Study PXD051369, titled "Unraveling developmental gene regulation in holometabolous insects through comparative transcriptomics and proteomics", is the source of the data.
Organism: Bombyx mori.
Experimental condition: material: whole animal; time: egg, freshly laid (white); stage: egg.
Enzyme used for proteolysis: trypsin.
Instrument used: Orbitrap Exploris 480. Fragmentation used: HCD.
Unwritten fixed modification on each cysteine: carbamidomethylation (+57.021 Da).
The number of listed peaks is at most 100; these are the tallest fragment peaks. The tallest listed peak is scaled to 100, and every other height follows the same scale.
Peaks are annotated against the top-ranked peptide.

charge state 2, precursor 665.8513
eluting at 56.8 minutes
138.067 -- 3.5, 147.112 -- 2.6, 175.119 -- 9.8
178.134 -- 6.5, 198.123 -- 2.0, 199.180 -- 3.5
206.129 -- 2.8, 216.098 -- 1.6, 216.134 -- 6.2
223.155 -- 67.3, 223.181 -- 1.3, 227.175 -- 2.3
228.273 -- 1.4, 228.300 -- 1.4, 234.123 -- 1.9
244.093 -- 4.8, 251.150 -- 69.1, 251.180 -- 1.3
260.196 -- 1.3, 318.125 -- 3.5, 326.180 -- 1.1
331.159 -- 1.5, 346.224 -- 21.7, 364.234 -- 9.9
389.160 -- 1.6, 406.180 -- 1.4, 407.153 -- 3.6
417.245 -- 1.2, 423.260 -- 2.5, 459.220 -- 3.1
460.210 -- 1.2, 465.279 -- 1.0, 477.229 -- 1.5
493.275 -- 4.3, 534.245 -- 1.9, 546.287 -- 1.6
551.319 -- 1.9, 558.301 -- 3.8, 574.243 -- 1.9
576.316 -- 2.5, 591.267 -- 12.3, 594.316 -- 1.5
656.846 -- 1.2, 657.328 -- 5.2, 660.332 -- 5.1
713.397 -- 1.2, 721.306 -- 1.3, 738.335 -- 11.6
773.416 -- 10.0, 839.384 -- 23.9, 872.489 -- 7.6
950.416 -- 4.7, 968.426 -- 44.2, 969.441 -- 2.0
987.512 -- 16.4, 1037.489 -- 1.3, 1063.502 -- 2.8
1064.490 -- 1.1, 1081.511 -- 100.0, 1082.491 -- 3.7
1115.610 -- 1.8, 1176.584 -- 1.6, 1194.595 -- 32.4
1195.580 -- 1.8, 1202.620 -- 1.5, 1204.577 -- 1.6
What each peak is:
175.12: y1
216.10: b3
326.18: b4-H2O
417.25: y3
459.22: b5
546.29: y4
558.30: y9 2+
656.85: precursor-H2O 2+
660.33: y5
773.42: y6
872.49: y7
987.51: y8
1115.61: y9
Possible identities:
1. GASKDVLNEIER (probable)
Molecular formula: C55H95N17O21 | Error: -0.6 ppm | Matched intensity: 11% | Protein's organism: Bombyx mori | Observed mass: 1329.688 Da | Residues the ladder does not order: G1-S3, I10-E11
Probable co-eluting peptide: HLIETFGGAACR [z=2] - b2 251.15, b3 364.23, b4 493.28, y5 534.25, y6 591.27, y7 738.34, y8 839.38, y9 968.43, y10 1081.51, y11 1194.60